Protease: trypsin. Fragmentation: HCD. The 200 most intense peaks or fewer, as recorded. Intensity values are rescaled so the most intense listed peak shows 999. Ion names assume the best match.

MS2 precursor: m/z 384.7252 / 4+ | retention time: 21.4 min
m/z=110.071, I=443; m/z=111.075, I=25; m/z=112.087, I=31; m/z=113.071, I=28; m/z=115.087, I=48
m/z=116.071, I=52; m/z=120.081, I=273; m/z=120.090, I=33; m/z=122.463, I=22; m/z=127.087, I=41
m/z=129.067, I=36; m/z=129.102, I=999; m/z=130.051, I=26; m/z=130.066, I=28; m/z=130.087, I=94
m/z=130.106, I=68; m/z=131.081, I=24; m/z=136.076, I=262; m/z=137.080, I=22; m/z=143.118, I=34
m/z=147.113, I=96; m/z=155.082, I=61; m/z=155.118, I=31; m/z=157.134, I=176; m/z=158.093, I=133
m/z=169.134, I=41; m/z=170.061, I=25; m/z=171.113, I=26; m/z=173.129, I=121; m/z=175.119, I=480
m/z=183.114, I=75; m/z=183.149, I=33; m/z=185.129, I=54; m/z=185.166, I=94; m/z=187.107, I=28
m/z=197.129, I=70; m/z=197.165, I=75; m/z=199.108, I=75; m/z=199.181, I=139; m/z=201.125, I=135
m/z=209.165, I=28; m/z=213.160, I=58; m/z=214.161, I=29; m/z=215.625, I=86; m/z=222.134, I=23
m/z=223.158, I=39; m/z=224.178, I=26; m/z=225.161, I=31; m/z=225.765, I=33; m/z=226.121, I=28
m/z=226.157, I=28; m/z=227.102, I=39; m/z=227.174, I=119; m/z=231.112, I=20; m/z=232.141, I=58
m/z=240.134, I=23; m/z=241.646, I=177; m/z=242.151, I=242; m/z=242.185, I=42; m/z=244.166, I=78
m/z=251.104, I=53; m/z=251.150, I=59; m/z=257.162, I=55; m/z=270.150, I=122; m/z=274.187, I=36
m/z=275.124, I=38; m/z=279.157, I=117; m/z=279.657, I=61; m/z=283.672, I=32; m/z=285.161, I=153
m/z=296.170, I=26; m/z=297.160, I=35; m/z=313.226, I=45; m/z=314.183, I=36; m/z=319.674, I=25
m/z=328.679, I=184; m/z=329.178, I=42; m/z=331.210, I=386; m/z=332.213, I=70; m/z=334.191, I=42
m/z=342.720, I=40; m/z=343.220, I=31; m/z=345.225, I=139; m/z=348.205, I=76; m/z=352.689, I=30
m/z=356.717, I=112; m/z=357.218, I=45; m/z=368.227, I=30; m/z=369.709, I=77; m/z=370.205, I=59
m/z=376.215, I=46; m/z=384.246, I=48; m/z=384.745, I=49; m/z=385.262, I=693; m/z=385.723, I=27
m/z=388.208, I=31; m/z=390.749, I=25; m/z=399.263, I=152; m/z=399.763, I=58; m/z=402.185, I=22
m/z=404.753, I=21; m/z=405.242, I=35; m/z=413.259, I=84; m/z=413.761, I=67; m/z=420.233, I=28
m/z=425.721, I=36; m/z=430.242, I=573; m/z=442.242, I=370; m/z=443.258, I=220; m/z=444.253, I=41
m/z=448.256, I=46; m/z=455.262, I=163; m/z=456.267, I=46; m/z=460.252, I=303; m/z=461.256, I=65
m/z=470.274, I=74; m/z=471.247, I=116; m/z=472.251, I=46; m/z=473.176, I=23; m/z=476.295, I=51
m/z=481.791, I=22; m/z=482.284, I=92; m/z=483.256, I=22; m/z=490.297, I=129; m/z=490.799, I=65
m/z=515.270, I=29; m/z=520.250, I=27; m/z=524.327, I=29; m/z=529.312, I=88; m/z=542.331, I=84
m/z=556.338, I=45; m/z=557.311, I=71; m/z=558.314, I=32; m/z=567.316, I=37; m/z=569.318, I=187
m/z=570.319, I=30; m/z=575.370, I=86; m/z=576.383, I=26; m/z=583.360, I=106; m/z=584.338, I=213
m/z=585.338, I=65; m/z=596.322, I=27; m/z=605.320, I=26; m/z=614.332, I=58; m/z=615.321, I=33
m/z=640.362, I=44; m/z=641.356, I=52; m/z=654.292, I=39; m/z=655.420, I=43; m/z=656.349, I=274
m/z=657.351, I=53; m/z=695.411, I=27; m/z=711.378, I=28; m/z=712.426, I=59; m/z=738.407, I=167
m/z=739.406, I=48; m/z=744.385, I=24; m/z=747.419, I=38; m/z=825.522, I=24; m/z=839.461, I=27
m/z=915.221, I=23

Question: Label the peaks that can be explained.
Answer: y1 (175.119), y2 (274.187), y3 (331.210), y4 (460.252), y5 (557.311), y5^2 (279.157), y6 (614.332), y7 (711.378), b2 (242.185), b5 (575.370), b6 (712.426), b6^2 (356.717), b7^2 (413.259), b9^2 (490.297), y1-17 (158.093), y2-17 (257.162), y3-17 (314.183), y4-18 (442.242), y5-18^2 (270.150), y6-18 (596.322), b2-18 (224.178), b2-17 (225.161), b6-17^2 (348.205), internal PVH (334.191), internal HHI (388.208), internal PVHH (471.247), H immonium (110.071), R-17 immonium (112.087), H immonium 13C (111.075), y5^2 13C (279.657), y3 13C (332.213), b6^2 13C (357.218), b7^2 13C (413.761), y4 13C (461.256), internal PVHH 13C (472.251), b9^2 13C (490.799), y5 13C (558.314)

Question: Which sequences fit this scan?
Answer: KLPVHHIPGPEGVR (prob. 0.99)

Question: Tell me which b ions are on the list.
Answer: b2, b5, b6, b7 and b9.

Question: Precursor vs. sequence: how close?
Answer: The error is -1.0 ppm relative to the theoretical m/z of 384.7256.

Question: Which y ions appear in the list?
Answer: y1, y2, y3, y4, y5, y6 and y7.